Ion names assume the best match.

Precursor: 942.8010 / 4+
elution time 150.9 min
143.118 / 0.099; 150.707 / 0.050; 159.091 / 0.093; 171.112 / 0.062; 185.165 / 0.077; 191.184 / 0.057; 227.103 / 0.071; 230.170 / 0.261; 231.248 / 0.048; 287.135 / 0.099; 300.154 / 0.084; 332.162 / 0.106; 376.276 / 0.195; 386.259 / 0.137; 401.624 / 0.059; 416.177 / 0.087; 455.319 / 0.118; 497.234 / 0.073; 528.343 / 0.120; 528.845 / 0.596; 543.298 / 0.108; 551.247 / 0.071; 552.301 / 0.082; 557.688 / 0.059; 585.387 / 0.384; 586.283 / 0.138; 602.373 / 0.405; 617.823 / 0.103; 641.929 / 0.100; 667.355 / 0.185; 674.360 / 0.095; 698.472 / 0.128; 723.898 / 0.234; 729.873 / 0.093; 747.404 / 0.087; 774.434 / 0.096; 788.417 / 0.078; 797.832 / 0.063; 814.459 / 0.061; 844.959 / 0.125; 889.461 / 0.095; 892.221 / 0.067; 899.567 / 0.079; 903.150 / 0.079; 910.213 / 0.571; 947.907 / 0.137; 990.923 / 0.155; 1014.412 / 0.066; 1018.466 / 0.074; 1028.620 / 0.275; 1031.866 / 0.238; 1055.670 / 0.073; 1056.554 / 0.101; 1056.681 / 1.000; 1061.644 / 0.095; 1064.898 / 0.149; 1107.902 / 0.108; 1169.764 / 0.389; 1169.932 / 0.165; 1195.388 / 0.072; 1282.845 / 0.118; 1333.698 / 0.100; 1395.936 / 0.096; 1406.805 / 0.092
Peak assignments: 1056.681 -> y5, 528.845 -> y5^2, 910.213 -> y18^3, 602.373 -> y3, 1169.764 -> y6, 585.387 -> y6^2, 1028.620 -> y21^3, 230.170 -> intact tag, 376.276 -> y1, 990.923 -> y20^3, 586.283 -> b6, 947.907 -> y19^3, 698.472 -> y8^2, 455.319 -> int. PK[+229.1629], 1282.845 -> y7, 332.162 -> int. TMV, 641.929 -> y7^2, 287.135 -> int. GTQ, 143.118 -> a2, 1395.936 -> y8, 774.434 -> int. PFK[+229.1629]GD, 1061.644 -> y22^3, 889.461 -> int. PFK[+229.1629]GDD, 416.177 -> int. EGTQ, 300.154 -> b3, 227.103 -> int. PE, 171.112 -> b2
Peptide matches: {"VAEGTQVLELPFK[+229.1629]GDDITMVLILPK[+229.1629]PEK[+229.1629]": "90%"}
Intensity explained: 62%
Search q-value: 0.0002
Protein: Serpin family C member 1 (SERPINC1, A0ABI7WBG2)
Residues: 340-367
Organism: Felis catus

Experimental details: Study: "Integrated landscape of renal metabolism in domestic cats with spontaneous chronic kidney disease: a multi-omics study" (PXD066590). Derived from Felis catus. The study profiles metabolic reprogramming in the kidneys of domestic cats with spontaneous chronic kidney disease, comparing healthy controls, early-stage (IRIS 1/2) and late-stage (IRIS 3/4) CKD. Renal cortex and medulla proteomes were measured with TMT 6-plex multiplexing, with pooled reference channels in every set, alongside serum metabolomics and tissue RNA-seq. Sample details: material: kidney medulla. Digestion: trypsin. Instrument used: Orbitrap Fusion Lumos.